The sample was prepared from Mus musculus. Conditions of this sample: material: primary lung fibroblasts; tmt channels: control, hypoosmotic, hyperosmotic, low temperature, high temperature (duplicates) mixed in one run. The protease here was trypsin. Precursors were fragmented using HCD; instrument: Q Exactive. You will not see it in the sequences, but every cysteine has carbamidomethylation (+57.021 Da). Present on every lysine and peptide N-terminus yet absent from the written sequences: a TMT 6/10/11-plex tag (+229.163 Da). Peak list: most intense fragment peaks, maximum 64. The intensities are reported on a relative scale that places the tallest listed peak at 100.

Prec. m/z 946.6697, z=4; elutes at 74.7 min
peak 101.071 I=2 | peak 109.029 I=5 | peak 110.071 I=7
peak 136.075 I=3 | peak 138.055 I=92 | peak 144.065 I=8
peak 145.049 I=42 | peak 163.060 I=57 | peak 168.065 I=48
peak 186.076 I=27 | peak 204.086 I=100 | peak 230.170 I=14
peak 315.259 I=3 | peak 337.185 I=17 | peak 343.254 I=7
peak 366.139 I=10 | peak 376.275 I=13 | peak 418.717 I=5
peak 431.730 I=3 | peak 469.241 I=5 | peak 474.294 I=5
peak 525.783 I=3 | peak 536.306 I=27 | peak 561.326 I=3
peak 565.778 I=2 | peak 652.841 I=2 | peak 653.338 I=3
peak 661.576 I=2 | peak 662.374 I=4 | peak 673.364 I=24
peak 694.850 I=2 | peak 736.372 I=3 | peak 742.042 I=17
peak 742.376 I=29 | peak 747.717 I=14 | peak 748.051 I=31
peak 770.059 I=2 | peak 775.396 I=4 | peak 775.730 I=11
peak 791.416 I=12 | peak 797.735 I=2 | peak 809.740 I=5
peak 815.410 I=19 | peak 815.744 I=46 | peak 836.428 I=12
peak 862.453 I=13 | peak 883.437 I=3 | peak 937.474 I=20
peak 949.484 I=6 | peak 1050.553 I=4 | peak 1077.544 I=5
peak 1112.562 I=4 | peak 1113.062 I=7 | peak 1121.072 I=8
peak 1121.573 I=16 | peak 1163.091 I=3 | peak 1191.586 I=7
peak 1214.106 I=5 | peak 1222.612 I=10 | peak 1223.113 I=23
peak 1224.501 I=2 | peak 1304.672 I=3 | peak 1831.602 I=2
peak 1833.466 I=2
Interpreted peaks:
101.071,imm(Q)
110.071,imm(H)
136.075,imm(Y)
138.055,ox HexNAc fragment
144.065,ox HexNAc fragment
168.065,ox HexNAc-2H2O
186.076,ox HexNAc-H2O
204.086,ox HexNAc
230.170,cleaved tag
315.259,a1+
337.185,y3++
343.254,b1+
366.139,ox HexHexNAc
376.275,y1+
418.717,y4++
469.241,y5++
474.294,b2+
525.783,y6++
536.306,y2+
561.326,b3+
662.374,b4+
673.364,y3+
747.717,Y0+++
748.051,Y0+++ isotope
791.416,b5+
815.410,Y1+++
815.744,Y1+++ isotope
836.428,y4+
862.453,b6+
937.474,y5+
949.484,b7+
1050.553,y6+
1077.544,b8+
1121.072,Y0++
1121.573,Y0++ isotope
1191.586,b9+
1222.612,Y1++
1223.113,Y1++ isotope
1304.672,b10+
Proposed sequence: LMSTEASQN(+1540.53)ITYHCK selected as M+2 0.90
Mods: an N-glycan of composition HexNAc2Hex7 on N9 | Explained intensity: 75% | Source protein: Collagen alpha-1(I) chain (Col1a1, P11087) | Species: Mus musculus | Precursor neutral mass: 3782.650 Da (M+2 peak) | Order taken from the database: none